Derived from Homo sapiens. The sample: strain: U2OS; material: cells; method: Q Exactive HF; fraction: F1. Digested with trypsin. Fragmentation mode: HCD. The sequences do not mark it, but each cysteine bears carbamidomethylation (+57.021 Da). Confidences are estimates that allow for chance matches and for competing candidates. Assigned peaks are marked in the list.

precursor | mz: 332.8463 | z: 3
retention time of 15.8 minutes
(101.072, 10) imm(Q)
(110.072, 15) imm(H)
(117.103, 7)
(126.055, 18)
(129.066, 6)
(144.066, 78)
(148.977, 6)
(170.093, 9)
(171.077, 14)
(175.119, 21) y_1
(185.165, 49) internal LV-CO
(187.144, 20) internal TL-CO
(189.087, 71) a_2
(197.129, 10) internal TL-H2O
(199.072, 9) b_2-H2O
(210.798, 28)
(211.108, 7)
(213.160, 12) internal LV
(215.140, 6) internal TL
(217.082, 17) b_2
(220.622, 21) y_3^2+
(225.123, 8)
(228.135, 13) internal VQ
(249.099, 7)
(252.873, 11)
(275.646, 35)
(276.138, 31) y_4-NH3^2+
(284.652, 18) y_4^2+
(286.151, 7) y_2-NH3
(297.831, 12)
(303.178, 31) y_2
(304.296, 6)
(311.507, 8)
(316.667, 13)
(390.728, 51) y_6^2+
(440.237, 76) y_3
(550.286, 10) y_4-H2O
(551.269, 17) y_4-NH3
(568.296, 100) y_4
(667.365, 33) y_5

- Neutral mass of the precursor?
  Mass (neutral) 995.517 Da, computed as (m/z − 1.00728) × 3.

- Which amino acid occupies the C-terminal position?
  R, arginine.

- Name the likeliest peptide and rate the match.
  1. DTLVQHQR 0.99

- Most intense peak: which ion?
  The annotation at m/z 568.296 is y_4, which stands for the last 4 residues (QHQR), charge 1+.